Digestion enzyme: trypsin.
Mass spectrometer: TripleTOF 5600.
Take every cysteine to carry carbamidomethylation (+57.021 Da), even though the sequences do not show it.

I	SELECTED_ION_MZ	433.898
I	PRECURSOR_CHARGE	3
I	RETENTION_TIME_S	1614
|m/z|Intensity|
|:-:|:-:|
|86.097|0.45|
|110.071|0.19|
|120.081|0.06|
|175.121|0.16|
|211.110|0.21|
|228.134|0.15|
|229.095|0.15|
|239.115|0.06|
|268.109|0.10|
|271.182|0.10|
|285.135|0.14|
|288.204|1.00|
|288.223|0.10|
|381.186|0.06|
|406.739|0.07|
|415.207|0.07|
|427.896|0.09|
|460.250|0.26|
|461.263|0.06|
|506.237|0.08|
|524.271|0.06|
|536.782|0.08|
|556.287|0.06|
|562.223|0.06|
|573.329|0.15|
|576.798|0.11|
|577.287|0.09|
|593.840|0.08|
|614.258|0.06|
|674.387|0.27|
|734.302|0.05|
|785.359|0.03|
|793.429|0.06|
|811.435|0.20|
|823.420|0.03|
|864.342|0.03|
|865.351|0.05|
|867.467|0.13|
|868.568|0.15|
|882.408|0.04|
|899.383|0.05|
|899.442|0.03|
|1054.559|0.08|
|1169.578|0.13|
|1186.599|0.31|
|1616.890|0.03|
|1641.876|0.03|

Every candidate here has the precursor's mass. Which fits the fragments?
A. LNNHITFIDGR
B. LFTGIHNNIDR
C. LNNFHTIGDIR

LNNFHTIGDIR, choice C. b and y ion matches: 5 for A, 2 for B and 9 for C.

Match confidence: confident, 99%
Explained peaks:
288.204 → y2
86.097 → imm(L/I)
1186.599 → y10
674.387 → y6
460.250 → y4
211.110 → b2-NH3
811.435 → y7
110.071 → imm(H)
175.121 → y1
228.134 → b2
229.095 → NN internal
573.329 → y5
285.135 → FH internal
1169.578 → y10-NH3
427.896 → precursor-H2O+++
536.782 → y9++
1054.559 → y9-H2O
120.081 → imm(F)
239.115 → HT internal
793.429 → y7-H2O
823.420 → b7-NH3